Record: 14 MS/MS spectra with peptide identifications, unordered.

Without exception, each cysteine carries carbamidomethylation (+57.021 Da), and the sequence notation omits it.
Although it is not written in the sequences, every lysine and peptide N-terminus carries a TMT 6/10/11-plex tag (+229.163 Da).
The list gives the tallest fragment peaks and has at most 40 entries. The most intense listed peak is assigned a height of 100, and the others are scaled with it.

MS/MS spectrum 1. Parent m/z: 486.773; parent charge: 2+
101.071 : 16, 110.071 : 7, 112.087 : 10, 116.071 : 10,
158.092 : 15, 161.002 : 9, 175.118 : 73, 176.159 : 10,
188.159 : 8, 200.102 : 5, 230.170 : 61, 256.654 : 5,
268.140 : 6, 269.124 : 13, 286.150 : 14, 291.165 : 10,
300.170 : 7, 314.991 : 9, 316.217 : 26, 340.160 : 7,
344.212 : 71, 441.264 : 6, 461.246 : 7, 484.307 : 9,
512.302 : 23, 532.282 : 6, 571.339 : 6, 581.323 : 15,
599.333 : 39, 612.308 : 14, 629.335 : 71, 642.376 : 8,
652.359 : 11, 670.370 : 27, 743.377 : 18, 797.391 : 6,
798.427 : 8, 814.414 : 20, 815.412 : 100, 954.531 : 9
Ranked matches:
  NPASAQR (confidence 99%)
Peak assignments: 175.118 y1, 461.246 y4, 532.282 y5, 629.335 y6, 344.212 b1, 441.264 b2, 512.302 b3, 599.333 b4, 670.370 b5, 798.427 b6, 158.092 y1-NH3, 286.150 y2-NH3, 612.308 y6-NH3, 581.323 b4-H2O, 652.359 b5-H2O, 316.217 a1, 484.307 a3, 571.339 a4, 642.376 a5, 200.102 int(AQ), 101.071 Imm-Q, 112.087 Imm-R-NH3, 230.170 tag ion

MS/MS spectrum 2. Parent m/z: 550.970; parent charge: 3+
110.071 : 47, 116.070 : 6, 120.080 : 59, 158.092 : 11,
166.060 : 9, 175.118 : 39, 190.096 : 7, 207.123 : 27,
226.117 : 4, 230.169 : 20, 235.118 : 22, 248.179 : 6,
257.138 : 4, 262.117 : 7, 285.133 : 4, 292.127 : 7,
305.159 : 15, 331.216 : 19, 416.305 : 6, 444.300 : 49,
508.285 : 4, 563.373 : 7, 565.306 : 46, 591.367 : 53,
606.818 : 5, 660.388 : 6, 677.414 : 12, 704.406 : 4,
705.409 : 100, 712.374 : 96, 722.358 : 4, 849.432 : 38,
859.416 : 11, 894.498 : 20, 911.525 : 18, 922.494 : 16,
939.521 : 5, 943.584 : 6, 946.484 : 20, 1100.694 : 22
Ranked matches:
  TLFNPHFGSVFR (confidence 99%)
Peak assignments: 175.118 y1, 508.285 y4, 565.306 y5, 712.374 y6, 849.432 y7, 946.484 y8, 331.216 b1, 444.300 b2, 591.367 b3, 705.409 b4, 939.521 b6, 158.092 y1-NH3, 305.159 y2-NH3, 922.494 b6-NH3, 606.818 b9-H2O(2+), 416.305 a2, 563.373 a3, 677.414 a4, 911.525 a6, 207.123 int(PH-CO), 235.118 int(PH), 257.138 int(HF-CO), 262.117 int(FN), 285.133 int(HF), 292.127 int(FGS), 110.071 Imm-H, 120.080 Imm-F, 230.169 tag ion

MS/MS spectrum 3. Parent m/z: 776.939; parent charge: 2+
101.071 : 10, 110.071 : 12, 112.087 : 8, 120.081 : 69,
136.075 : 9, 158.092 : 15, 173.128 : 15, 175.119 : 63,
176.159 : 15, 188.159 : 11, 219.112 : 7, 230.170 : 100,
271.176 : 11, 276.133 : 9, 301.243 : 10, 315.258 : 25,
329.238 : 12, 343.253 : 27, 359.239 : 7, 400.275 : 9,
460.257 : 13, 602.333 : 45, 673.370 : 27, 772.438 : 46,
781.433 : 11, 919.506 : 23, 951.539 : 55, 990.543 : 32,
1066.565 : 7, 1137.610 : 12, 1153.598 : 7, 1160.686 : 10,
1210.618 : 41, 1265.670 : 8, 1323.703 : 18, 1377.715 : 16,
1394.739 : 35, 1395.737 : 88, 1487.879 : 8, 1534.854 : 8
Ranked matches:
  LGSDAVFAFQLR (confidence 99%)
Peak assignments: 175.119 y1, 781.433 y6, 951.539 y8, 1066.565 y9, 1153.598 y10, 1210.618 y11, 343.253 b1, 400.275 b2, 602.333 b4, 673.370 b5, 772.438 b6, 919.506 b7, 990.543 b8, 1137.610 b9, 1265.670 b10, 158.092 y1-NH3, 271.176 y2-NH3, 315.258 a1, 219.112 int(FA), 276.133 int(FQ), 460.257 int(AFQL), 101.071 Imm-Q, 112.087 Imm-R-NH3, 120.081 Imm-F, 230.170 tag ion

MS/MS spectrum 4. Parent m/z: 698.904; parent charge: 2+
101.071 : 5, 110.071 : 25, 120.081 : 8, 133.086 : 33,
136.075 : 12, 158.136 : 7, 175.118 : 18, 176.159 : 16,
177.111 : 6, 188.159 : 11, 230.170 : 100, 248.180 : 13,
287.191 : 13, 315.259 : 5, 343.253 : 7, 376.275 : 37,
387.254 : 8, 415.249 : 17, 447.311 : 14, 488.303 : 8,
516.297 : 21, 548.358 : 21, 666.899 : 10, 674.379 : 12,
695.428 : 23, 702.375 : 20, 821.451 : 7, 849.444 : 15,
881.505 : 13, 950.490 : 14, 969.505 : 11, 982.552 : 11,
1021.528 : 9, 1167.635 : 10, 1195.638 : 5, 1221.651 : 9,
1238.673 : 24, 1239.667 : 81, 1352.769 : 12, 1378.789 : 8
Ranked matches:
  GQTWFTAK (confidence 99%)
Peak assignments: 376.275 y1, 447.311 y2, 548.358 y3, 695.428 y4, 881.505 y5, 982.552 y6, 287.191 b1, 415.249 b2, 516.297 b3, 702.375 b4, 849.444 b5, 950.490 b6, 1021.528 b7, 387.254 a2, 488.303 a3, 674.379 a4, 821.451 a5, 101.071 Imm-Q, 120.081 Imm-F, 230.170 tag ion

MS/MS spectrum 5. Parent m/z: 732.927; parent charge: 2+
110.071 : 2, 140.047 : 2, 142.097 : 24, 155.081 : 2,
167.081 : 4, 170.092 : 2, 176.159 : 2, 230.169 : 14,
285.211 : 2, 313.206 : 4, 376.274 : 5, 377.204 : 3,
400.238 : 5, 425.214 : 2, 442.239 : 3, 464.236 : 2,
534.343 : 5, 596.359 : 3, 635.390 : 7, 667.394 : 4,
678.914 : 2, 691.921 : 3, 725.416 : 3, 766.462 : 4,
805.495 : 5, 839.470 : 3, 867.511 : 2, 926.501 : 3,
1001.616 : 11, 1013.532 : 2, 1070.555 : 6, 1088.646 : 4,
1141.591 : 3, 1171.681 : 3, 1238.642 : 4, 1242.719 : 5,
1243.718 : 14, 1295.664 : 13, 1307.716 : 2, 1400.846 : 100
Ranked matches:
  M(ox)SPVAVTGTK (confidence 90%)
Peak assignments: 376.274 y1, 534.343 y3, 635.390 y4, 805.495 y6, 1001.616 y8, 1088.646 y9, 377.204 b1, 464.236 b2, 400.238 b2-CH4SO, 596.359 b4-CH4SO, 667.394 b5-CH4SO, 766.462 b6-CH4SO, 867.511 b7-CH4SO, 230.169 tag ion

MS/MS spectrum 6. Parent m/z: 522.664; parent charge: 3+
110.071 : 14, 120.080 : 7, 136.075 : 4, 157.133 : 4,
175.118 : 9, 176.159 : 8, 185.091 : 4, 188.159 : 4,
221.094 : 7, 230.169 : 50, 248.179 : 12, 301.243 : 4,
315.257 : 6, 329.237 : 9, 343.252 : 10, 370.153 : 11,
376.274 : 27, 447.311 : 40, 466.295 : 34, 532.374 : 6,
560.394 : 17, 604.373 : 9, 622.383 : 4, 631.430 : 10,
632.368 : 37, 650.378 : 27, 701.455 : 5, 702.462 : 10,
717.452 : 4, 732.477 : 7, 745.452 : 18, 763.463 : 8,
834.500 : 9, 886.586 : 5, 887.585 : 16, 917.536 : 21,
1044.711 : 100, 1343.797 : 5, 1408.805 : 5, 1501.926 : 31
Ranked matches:
  VHPSLATAIAK (confidence 99%)
Peak assignments: 376.274 y1, 447.311 y2, 560.394 y3, 631.430 y4, 732.477 y5, 329.237 b1, 466.295 b2, 650.378 b4, 763.463 b5, 834.500 b6, 632.368 b4-H2O, 745.452 b5-H2O, 917.536 b7-H2O, 301.243 a1, 622.383 a4, 185.091 int(PS), 110.071 Imm-H, 230.169 tag ion

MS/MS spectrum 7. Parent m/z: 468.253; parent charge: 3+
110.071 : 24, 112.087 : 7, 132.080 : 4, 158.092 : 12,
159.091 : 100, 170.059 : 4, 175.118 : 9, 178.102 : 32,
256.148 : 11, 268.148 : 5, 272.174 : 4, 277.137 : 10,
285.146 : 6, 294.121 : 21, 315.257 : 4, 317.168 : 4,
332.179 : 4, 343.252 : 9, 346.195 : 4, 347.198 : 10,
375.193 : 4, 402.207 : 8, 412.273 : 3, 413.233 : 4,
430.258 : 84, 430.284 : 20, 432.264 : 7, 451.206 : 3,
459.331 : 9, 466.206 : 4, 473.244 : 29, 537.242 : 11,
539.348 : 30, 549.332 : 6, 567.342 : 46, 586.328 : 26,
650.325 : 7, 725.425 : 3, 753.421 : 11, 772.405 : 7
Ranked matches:
  LSHWLASM(ox)GR (confidence 99%)
Peak assignments: 175.118 y1, 466.206 y4, 537.242 y5, 650.325 y6, 343.252 b1, 430.284 b2, 567.342 b3, 753.421 b4, 158.092 y1-NH3, 402.207 y4-CH4SO, 473.244 y5-CH4SO, 586.328 y6-CH4SO, 772.405 y7-CH4SO, 412.273 b2-H2O, 549.332 b3-H2O, 315.257 a1, 539.348 a3, 725.425 a4, 110.071 Imm-H, 112.087 Imm-R-NH3, 159.091 Imm-W

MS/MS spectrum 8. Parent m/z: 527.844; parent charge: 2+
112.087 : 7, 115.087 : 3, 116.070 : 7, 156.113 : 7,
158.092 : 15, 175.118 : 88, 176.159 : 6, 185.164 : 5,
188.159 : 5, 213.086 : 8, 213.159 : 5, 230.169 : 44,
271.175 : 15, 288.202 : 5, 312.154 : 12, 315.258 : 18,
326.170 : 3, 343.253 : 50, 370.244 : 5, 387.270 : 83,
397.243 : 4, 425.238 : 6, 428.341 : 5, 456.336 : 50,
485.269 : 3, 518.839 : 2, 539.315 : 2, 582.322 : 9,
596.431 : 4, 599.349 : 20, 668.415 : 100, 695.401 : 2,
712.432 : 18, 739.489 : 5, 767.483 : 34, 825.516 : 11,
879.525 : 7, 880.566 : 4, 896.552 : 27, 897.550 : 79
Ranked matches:
  LLPDVLR (confidence 95%)
Peak assignments: 175.118 y1, 288.202 y2, 387.270 y3, 599.349 y5, 712.432 y6, 343.253 b1, 456.336 b2, 668.415 b4, 767.483 b5, 880.566 b6, 158.092 y1-NH3, 271.175 y2-NH3, 370.244 y3-NH3, 485.269 y4-NH3, 582.322 y5-NH3, 695.401 y6-NH3, 315.258 a1, 428.341 a2, 739.489 a5, 518.839 prec-H2O(2+), 185.164 int(VL-CO), 213.086 int(PD), 213.159 int(VL), 312.154 int(PDV), 326.170 int(LPD), 425.238 int(LPDV), 112.087 Imm-R-NH3, 230.169 tag ion

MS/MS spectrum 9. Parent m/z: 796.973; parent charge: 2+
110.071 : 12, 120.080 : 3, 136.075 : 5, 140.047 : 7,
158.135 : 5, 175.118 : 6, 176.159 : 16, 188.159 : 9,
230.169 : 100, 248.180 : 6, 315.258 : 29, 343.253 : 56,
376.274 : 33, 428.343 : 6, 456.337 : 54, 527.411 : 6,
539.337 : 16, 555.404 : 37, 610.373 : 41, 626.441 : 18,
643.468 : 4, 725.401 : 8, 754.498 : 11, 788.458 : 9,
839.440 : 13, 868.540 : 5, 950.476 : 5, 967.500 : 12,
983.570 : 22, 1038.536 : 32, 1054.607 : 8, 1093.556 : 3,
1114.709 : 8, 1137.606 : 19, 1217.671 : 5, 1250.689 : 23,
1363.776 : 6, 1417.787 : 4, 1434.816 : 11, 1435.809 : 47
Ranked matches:
  ILVAQNDAYK (confidence 99%)
Peak assignments: 376.274 y1, 539.337 y2, 610.373 y3, 725.401 y4, 839.440 y5, 967.500 y6, 1038.536 y7, 1137.606 y8, 1250.689 y9, 343.253 b1, 456.337 b2, 555.404 b3, 626.441 b4, 754.498 b5, 868.540 b6, 983.570 b7, 1054.607 b8, 1217.671 b9, 950.476 y6-NH3, 315.258 a1, 428.343 a2, 527.411 a3, 788.458 prec-NH3(2+), 136.075 Imm-Y, 230.169 tag ion

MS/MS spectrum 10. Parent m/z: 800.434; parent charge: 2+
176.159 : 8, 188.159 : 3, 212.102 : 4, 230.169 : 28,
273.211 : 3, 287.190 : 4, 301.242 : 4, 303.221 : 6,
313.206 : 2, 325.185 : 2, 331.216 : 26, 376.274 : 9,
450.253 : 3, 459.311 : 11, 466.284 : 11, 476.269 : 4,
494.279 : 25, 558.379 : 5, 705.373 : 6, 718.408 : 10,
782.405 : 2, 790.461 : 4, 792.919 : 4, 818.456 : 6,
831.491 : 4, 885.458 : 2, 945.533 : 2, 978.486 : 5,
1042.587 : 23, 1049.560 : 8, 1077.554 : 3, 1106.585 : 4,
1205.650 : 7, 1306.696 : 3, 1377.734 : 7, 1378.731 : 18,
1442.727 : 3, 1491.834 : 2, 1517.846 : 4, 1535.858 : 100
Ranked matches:
  TYPNICVM(ox)K (confidence 99%)
Peak assignments: 376.274 y1, 782.405 y4, 1106.585 y7, 331.216 b1, 494.279 b2, 705.373 b4, 818.456 b5, 978.486 b6, 1077.554 b7, 459.311 y2-CH4SO, 558.379 y3-CH4SO, 718.408 y4-CH4SO, 831.491 y5-CH4SO, 945.533 y6-CH4SO, 1042.587 y7-CH4SO, 1205.650 y8-CH4SO, 476.269 b2-H2O, 303.221 a1, 466.284 a2, 790.461 a5, 1049.560 a7, 325.185 int(PNI), 230.169 tag ion

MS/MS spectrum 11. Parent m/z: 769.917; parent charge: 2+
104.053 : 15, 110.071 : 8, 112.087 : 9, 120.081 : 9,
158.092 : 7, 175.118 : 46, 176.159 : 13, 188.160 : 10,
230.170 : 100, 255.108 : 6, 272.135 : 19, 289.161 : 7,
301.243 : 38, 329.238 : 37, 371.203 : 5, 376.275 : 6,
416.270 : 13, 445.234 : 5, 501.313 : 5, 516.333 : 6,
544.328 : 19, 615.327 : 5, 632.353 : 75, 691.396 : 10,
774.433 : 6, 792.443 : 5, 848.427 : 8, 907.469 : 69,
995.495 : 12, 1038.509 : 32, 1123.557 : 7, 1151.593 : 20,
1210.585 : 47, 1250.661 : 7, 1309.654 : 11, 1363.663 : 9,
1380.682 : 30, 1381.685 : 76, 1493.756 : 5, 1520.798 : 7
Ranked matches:
  VSQFTDMLVNR (confidence 99%)
Peak assignments: 175.118 y1, 289.161 y2, 501.313 y4, 632.353 y5, 848.427 y7, 995.495 y8, 1123.557 y9, 1210.585 y10, 329.238 b1, 416.270 b2, 544.328 b3, 691.396 b4, 792.443 b5, 907.469 b6, 1038.509 b7, 1151.593 b8, 1250.661 b9, 158.092 y1-NH3, 272.135 y2-NH3, 371.203 y3-NH3, 615.327 y5-NH3, 774.433 b5-H2O, 301.243 a1, 516.333 a3, 104.053 Imm-M, 112.087 Imm-R-NH3, 120.081 Imm-F, 230.170 tag ion

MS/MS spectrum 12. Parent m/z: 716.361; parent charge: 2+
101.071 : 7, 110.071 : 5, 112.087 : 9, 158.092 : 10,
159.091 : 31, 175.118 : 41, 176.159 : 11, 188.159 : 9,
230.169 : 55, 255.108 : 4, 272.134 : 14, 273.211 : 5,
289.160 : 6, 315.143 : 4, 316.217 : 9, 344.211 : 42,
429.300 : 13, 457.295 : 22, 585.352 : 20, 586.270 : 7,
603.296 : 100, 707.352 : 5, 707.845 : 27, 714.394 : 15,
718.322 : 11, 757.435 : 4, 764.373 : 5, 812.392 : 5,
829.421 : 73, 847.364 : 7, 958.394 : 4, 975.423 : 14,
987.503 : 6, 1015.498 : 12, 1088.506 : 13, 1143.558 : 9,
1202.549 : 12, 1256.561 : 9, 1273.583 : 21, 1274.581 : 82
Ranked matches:
  NIQEDWQNR (confidence 99%)
Peak assignments: 175.118 y1, 289.160 y2, 603.296 y4, 718.322 y5, 847.364 y6, 975.423 y7, 1088.506 y8, 344.211 b1, 457.295 b2, 585.352 b3, 714.394 b4, 829.421 b5, 1015.498 b6, 1143.558 b7, 158.092 y1-NH3, 272.134 y2-NH3, 586.270 y4-NH3, 958.394 y7-NH3, 812.392 b5-NH3, 316.217 a1, 429.300 a2, 987.503 a6, 707.352 prec-H2O(2+), 707.845 prec-NH3(2+), 315.143 int(WQ), 101.071 Imm-Q, 112.087 Imm-R-NH3, 159.091 Imm-W, 230.169 tag ion

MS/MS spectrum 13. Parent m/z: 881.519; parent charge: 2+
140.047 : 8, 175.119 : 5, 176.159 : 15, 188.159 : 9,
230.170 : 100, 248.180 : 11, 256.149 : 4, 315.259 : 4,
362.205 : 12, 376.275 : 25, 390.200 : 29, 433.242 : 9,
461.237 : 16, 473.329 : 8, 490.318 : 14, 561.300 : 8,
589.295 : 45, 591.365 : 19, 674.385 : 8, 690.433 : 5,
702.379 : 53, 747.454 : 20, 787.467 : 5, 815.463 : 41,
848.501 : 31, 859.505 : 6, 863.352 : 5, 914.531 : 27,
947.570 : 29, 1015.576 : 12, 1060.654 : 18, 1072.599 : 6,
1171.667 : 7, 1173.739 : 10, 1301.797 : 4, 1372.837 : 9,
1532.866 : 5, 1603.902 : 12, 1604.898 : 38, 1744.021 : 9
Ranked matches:
  CAQLIVTGVTNK (confidence 99%)
Peak assignments: 376.275 y1, 490.318 y2, 591.365 y3, 690.433 y4, 747.454 y5, 848.501 y6, 947.570 y7, 1060.654 y8, 1173.739 y9, 1301.797 y10, 1372.837 y11, 390.200 b1, 461.237 b2, 589.295 b3, 702.379 b4, 815.463 b5, 914.531 b6, 1015.576 b7, 1072.599 b8, 1171.667 b9, 362.205 a1, 433.242 a2, 561.300 a3, 674.385 a4, 787.467 a5, 230.170 tag ion

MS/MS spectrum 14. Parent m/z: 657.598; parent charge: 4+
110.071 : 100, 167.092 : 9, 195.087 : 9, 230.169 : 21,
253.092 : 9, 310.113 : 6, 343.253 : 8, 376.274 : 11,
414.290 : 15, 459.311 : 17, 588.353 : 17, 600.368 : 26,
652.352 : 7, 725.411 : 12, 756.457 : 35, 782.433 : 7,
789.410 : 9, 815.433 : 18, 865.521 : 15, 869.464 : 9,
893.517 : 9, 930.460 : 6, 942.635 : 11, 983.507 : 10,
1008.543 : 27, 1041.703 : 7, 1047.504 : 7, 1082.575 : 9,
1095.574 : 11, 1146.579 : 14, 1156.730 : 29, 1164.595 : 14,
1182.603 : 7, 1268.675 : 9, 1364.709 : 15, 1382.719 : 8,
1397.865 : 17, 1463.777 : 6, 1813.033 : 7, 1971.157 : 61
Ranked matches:
  LAWVGHDSSISVVNSGHEM(ox)K (confidence 99%)
Peak assignments: 376.274 y1, 652.352 y3, 789.410 y4, 1047.504 y7, 1146.579 y8, 343.253 b1, 414.290 b2, 600.368 b3, 756.457 b5, 893.517 b6, 1008.543 b7, 1095.574 b8, 1182.603 b9, 1382.719 b11, 459.311 y2-CH4SO, 588.353 y3-CH4SO, 725.411 y4-CH4SO, 782.433 y5-CH4SO, 869.464 y6-CH4SO, 983.507 y7-CH4SO, 1082.575 y8-CH4SO, 1268.675 y10-CH4SO, 1164.595 b9-H2O, 1364.709 b11-H2O, 1463.777 b12-H2O, 865.521 a6, 167.092 int(GH-CO), 195.087 int(GH), 253.092 int(HD), 310.113 int(GHD), 110.071 Imm-H, 230.169 tag ion

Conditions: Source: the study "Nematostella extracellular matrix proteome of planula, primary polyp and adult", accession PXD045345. The sample was obtained from Nematostella vectensis. Digestion enzyme: trypsin. Instrument for these spectra: Q Exactive.